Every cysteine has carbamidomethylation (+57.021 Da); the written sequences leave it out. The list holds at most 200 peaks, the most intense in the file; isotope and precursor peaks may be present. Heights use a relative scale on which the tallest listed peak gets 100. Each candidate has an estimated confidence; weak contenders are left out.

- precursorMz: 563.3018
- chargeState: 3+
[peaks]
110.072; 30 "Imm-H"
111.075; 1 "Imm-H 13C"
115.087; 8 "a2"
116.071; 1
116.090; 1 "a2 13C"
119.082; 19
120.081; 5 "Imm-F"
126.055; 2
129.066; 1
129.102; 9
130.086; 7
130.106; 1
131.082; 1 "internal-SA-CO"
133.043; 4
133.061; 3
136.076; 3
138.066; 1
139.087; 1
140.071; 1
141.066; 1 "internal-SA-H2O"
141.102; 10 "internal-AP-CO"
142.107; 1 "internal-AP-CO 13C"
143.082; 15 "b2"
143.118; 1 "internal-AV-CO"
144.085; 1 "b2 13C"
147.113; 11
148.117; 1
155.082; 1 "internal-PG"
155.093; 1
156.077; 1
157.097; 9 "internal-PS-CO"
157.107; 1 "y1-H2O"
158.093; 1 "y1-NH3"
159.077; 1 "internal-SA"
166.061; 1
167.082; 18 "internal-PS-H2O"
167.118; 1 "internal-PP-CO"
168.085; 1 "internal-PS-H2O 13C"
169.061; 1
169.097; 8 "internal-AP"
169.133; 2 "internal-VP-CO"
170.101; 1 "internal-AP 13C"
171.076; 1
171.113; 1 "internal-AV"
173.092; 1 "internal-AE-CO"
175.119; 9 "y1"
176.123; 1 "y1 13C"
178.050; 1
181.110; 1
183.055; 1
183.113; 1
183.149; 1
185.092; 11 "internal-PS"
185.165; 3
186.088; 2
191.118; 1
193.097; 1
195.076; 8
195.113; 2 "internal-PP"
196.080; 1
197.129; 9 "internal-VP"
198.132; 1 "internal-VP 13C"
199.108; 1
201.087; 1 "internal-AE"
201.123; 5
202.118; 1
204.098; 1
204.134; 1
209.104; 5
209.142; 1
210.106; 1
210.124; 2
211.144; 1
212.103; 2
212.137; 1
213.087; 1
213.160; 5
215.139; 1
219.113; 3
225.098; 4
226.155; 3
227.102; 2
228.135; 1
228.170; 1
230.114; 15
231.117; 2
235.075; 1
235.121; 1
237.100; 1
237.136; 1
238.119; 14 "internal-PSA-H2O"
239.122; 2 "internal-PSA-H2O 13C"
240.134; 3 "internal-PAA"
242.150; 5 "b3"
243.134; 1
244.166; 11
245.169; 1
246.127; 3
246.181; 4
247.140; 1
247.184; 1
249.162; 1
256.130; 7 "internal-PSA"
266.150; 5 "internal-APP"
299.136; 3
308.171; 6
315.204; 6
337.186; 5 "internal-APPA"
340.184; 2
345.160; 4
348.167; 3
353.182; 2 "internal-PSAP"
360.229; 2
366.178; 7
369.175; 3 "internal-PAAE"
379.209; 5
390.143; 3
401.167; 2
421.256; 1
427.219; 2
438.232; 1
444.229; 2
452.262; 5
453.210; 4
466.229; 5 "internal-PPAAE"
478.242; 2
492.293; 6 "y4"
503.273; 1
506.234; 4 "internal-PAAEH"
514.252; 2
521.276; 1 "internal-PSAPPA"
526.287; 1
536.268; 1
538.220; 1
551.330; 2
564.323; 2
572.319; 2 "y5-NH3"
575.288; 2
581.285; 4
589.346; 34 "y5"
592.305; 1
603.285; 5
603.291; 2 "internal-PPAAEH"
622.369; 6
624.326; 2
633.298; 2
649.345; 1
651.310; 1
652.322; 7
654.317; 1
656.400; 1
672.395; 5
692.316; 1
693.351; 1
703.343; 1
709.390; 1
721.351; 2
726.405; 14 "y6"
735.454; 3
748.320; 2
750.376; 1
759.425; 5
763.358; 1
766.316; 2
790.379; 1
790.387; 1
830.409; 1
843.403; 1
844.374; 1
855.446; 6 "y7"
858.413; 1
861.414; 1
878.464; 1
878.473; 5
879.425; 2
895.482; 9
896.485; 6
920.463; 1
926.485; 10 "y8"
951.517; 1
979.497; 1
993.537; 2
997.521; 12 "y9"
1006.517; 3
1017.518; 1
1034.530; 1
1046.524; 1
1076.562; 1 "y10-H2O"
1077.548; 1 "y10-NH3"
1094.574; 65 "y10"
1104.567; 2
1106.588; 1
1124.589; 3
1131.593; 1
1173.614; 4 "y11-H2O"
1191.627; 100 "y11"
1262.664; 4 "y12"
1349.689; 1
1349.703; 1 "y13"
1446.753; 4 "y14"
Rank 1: AAVPSAPPAAEHPGFLR
Confidence: very high
Other candidates: -
Mods: none | Formula: C77H118N22O21 | Intensity explained: 59% | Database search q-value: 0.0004

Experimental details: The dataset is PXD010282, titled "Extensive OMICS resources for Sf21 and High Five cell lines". Species listed for the study: Spodoptera frugiperda and Trichoplusia ni. Sample conditions: strain: Sf21; material: cells; extract: tryptic peptides, high pH reversed-phase prefractionated; method: MaxQuant Andromeda peak list, HCD FTMS. Proteins were digested with trypsin. Fragment peaks have been charge-reduced to 1+ wherever their charge could be determined.